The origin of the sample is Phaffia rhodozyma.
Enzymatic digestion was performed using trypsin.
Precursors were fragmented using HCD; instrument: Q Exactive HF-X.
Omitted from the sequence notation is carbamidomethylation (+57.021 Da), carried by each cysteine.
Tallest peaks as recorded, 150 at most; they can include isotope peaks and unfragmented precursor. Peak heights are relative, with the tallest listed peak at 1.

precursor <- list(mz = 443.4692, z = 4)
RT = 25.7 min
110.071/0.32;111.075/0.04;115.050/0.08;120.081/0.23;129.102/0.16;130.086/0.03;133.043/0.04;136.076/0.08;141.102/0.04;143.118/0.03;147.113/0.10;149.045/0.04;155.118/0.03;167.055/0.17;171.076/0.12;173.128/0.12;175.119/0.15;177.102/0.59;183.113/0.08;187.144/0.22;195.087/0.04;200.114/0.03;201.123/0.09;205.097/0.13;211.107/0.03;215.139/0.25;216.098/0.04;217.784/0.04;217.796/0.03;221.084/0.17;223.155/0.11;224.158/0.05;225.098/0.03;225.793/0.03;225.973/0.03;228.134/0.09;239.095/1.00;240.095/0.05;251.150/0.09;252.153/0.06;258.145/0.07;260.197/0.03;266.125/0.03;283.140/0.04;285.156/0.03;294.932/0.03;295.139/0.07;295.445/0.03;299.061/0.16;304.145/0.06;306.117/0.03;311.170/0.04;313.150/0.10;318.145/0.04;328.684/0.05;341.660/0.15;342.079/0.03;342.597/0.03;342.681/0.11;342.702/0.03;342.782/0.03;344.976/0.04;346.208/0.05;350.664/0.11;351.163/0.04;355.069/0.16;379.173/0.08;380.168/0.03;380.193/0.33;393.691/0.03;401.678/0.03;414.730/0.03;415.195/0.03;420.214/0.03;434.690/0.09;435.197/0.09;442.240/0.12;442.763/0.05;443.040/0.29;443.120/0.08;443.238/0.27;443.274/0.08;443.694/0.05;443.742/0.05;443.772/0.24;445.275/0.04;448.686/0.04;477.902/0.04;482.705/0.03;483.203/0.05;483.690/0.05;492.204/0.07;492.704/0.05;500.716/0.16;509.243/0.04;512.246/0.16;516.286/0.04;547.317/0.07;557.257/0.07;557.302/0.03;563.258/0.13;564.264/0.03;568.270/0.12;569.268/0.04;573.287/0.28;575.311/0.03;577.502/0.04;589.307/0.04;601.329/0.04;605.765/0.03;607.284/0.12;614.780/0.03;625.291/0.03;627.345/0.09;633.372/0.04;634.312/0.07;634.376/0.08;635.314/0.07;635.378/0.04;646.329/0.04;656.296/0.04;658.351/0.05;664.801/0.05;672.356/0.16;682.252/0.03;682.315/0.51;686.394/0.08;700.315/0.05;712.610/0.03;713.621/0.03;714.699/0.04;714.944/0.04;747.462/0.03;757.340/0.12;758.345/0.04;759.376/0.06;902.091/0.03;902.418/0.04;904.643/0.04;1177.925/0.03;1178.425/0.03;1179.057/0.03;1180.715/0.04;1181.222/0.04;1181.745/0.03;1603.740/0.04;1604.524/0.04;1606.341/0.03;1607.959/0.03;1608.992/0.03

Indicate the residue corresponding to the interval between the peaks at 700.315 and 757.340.
The spacing of 57.025 matches glycine (G), whose residue mass is 57.021.

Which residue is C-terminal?
R, arginine.

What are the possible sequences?
NLSKTNLNEGHQMER
Certainty: 0.99
Also possible: none in contention

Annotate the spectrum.
immonium H = 110.071, immonium H 13C = 111.075, y1 = 175.119, b2-NH3 = 211.107, b2 = 228.134, y5-H2O 2+ = 341.660, y5 2+ = 350.664, y5 2+ 13C = 351.163, y6 2+ = 379.173, y7-H2O 2+ = 434.690, y3 = 435.197, y8-NH3 2+ = 492.204, y8-NH3 2+ 13C = 492.704, y8 2+ = 500.716, y9 2+ = 557.257, y4 = 563.258, y4 13C = 564.264, y10-NH3 2+ = 605.765, y11-NH3 2+ = 656.296, b6 = 658.351, y11 2+ = 664.801, y5-H2O = 682.315, y5 = 700.315, y6 = 757.340, y6 13C = 758.345